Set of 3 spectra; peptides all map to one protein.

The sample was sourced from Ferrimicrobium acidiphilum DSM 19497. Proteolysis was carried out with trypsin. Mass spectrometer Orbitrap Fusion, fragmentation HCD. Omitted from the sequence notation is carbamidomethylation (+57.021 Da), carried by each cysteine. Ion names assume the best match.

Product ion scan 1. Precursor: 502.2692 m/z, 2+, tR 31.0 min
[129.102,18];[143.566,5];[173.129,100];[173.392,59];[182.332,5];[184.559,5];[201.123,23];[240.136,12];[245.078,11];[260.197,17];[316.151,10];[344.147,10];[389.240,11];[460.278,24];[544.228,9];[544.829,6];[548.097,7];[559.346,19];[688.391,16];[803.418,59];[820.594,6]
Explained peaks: 260.20 y2+; 389.24 y3+; 460.28 y4+; 559.35 y5+; 688.39 y6+; 803.42 y7+; 201.12 b2+; 316.15 b3+; 173.13 a2+; 245.08 internal DE; 344.15 internal DEV
Match: SLDEVAEKL
Chance of being right: 99%

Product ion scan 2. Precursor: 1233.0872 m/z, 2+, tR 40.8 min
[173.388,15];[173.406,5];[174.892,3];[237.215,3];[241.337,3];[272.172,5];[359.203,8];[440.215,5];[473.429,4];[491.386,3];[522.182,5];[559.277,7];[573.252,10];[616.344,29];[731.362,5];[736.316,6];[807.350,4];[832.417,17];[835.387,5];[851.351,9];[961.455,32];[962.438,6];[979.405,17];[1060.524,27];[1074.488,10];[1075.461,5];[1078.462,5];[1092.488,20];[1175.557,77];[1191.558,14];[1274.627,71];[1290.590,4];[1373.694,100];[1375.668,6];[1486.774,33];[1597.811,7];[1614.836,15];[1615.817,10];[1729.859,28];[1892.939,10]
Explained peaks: 272.17 y2+; 359.20 y3+; 616.34 y6+; 731.36 y7+; 832.42 y8+; 961.46 y9+; 1060.52 y10+; 1175.56 y11+; 1274.63 y12+; 1373.69 y13+; 1486.77 y14+; 1614.84 y15+; 1729.86 y16+; 1892.94 y17+; 573.25 b6+; 736.32 b7+; 851.35 b8+; 979.41 b9+; 1092.49 b10+; 1191.56 b11+; 1597.81 y15-NH3+; 440.22 b5-H2O+; 1074.49 b10-H2O+; 1075.46 b10-NH3+; 522.18 internal DYDQ
Match: VGQ[Deamidated]ATDYDQIVVDVETDGSLSPR
Chance of being right: 90%

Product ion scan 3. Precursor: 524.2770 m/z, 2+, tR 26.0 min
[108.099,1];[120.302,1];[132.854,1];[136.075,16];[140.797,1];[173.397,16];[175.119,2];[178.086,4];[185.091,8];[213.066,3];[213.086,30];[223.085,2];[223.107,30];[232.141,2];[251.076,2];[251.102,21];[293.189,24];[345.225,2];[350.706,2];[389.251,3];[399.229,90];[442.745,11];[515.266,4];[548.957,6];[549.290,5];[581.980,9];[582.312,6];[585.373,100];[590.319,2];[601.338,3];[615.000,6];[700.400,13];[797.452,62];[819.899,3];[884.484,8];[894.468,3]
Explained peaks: 175.12 y1+; 389.25 y3+; 585.37 y5+; 293.19 y5++; 700.40 y6+; 350.71 y6++; 797.45 y7+; 399.23 y7++; 884.48 y8+; 442.75 y8++; 251.10 b2+; 223.11 a2+; 515.27 prec-H2O++; 185.09 internal SP; 213.09 internal PD; 136.08 imm Y
Match: YSPDPVTIR
Chance of being right: 99%

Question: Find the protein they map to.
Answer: DNA-directed RNA polymerase subunit alpha (rpoA, A0A0D8FWV2).

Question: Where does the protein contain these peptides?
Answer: YSPDPVTIR (89-97), VGQATDYDQIVVDVETDGSLSPR (183-205), SLDEVAEKL (293-301).

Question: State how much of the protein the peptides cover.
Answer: The peptides include 41 of the 312 residues of the protein (13%).